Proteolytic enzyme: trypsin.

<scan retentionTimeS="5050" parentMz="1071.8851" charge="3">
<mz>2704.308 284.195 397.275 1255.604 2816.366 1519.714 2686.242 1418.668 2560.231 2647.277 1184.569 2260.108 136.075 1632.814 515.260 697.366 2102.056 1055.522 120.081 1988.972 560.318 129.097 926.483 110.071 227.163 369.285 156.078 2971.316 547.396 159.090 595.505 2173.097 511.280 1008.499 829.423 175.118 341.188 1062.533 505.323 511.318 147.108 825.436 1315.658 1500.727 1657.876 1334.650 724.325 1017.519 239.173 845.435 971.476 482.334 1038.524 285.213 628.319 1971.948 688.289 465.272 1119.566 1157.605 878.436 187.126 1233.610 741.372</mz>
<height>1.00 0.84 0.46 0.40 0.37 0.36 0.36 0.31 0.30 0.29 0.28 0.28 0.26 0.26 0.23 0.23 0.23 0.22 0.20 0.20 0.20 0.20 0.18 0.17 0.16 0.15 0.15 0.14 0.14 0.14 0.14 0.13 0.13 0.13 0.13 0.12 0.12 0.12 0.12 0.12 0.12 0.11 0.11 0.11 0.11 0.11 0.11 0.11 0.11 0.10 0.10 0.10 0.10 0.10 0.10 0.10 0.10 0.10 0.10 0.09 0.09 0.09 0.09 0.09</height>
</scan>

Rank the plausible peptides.
- GLILLGSGNESAIQDLLTYAEETQHGNITR (very strong, 99%)

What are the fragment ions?
110.07 [Imm-H]; 136.08 [Imm-Y]; 175.12 [y1]; 284.20 [b3]; 369.29 [a4]; 397.28 [b4]; 560.32 [y5]; 697.37 [y6]; 825.44 [y7]; 926.48 [y8]; 1055.52 [y9]; 1184.57 [y10]; 1255.60 [y11]; 1418.67 [y12]; 1519.71 [y13]; 1632.81 [y14]; 1971.95 [y17-NH3]; 1988.97 [y17]; 2102.06 [y18]; 2173.10 [y19]; 2260.11 [y20]; 2560.23 [y23]; 2647.28 [y24]; 2686.24 [y25-H2O]; 2704.31 [y25]

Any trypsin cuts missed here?
Zero.

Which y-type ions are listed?
y1, y5, y6, y7, y8, y9, y10, y11, y12, y13, y14, y17, y18, y19, y20, y23, y24 and y25.

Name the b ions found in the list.
b3 and b4.